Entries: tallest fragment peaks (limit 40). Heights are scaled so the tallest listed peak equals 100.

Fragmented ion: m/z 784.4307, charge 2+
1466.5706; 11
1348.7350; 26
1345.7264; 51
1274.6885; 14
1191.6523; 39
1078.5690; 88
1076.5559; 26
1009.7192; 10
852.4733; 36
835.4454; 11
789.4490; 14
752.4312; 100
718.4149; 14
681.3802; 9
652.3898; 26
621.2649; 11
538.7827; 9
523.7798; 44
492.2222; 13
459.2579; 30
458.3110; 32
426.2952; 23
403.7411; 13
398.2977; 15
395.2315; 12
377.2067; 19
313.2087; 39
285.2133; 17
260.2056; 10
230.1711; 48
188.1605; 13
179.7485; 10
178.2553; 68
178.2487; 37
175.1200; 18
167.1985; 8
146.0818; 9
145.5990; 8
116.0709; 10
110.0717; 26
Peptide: (tmt)-M(ox)LPEHQELLGR (99%)
PTMs: a TMT 6/10/11-plex tag on the N-terminus and oxidation on M1; Formula: C65[13C]4H115N18[15N]O20S; Theoretical neutral mass: 1566.8391 Da; Precursor mass error: +4.9 ppm; Matched intensity: 50%; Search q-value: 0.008; Protein match: Ribosomal RNA small subunit methyltransferase G (rsmG, Q24MA0); Location: 1-11; Taxon: Desulfitobacterium hafniense; Observed mass: 1566.847 Da; Residues whose order the peaks leave open: P3-E4, H5-E7, L8-G10
Peak assignments:
752.4312,p-CH4SO++
1078.5690,y9+
230.1711,tag ion
1191.6523,y10+
852.4733,y7+
458.3110,y4+
110.0717,imm. H
652.3898,b4-CH4SO+
426.2952,b2-CH4SO+
377.2067,b1+
175.1200,y1+
789.4490,b5-CH4SO+
492.2222,int PEHQ
835.4454,b5-H2O+
621.2649,int PEHQE

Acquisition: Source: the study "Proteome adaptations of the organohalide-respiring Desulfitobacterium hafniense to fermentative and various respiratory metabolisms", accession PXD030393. Species sampled: Desulfitobacterium hafniense DCB-2. Protease: trypsin. These are HCD spectra acquired on Orbitrap Fusion Lumos.